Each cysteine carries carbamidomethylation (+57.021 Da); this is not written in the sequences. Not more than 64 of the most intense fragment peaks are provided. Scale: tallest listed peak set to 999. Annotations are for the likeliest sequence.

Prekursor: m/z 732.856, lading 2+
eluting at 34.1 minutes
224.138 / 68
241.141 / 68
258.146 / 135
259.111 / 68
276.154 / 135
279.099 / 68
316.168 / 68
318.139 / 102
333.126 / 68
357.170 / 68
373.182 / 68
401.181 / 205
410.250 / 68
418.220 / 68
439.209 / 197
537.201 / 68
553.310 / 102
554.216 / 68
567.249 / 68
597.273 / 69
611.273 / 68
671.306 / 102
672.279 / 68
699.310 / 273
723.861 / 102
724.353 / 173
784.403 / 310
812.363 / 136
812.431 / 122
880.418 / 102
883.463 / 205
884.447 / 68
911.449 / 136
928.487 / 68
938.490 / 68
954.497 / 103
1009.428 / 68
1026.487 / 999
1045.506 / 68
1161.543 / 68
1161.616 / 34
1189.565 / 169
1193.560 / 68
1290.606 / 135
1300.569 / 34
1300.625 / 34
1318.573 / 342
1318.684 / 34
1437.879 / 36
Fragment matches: 276.15: y2 +EK, 1193.56: y10, 401.18: b3 +RDE, 699.31: b6 +PSN, 911.45: b8 +IV, 1026.49: b9 +D, 1189.57: b10 +Y, 1318.57: b11 +E, 258.15: y2-H2O, 1290.61: y11-H2O, 567.25: b5-H2O, 1300.57: b11-H2O, 373.18: a3, 671.31: a6, 883.46: a8, 1161.54: a10, 723.86: precursor-H2O++, 724.35: precursor-NH3++, 279.10: internal-DY
Suggested sequence: RDEPSNIVDYEK
Match confidence: 0.99
Lower-ranked matches: -
Modified residues: none
Matched intensity: 58%
Bonds covered: 7 of 11
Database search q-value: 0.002
Neutral mass: 1463.697 Da
Residues the ladder does not order: R1-D2, P4-N6, I7-V8

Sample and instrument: The sample comes from Oncorhynchus mykiss. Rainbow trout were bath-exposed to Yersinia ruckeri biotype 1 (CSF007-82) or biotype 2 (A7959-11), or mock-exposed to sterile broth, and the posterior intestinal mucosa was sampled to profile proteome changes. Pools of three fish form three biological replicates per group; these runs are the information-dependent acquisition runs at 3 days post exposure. Posterior intestinal mucosa scraped, pooled from 3 fish, lysed in urea/thiourea/CHAPS buffer, FASP digestion with trypsin/Lys-C, iRT peptides spiked; microflow C18 LC on TripleTOF 5600+, information-dependent acquisition (Top-40) for library, SWATH for quantification. Sample details: material: posterior intestinal mucosa; treatment: Yersinia ruckeri biotype 2 (A7959-11) bath exposure; time: 3 days post exposure; extract: FASP tryptic digest. Peptides were produced with trypsin as the protease. The measurements were made on TripleTOF 5600.